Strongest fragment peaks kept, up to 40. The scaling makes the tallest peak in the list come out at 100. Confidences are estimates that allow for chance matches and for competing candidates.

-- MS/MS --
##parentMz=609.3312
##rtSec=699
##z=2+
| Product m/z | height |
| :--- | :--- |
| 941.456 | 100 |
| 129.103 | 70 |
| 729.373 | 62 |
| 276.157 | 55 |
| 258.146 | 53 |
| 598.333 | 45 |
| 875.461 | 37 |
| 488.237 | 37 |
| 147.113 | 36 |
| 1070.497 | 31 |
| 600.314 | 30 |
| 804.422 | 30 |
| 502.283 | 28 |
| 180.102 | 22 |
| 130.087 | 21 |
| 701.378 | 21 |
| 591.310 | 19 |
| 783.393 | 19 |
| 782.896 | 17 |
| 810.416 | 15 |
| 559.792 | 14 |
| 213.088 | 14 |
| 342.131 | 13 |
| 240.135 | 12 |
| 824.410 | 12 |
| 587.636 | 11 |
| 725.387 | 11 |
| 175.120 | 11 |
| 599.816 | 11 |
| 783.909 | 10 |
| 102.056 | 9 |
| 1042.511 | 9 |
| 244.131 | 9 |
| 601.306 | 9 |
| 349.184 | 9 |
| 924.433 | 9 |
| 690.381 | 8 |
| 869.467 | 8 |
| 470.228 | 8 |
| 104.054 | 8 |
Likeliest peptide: VDKANVLESSR
Estimated confidence: 99%
Theoretical neutral mass: 1216.6412 Da; Mass error: +5.5 ppm; Bond coverage: 8 of 10; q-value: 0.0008; Peptide ends: one end was not made by the enzyme; Stretches of unproven order: L7-E8
Labelled peaks:
102.056  imm. E
175.120  y1
349.184  y3
502.283  y9²⁺
559.792  y10²⁺
591.310  y5
690.381  y6
804.422  y7
869.467  b8
875.461  y8

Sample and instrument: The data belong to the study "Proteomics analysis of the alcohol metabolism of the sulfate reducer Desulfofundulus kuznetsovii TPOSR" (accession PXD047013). Organism(s): Desulfofundulus sp. TPOSR. Sample conditions: strain: TPOSR (DSM 110707); genome: GCF_011393055.1; material: cells; treatment: lactate (20 mM) as electron donor; time: mid-exponential phase. Protein digestion was performed with trypsin. The fragmentation method was HCD, and the measurements were made on Orbitrap Exploris 480.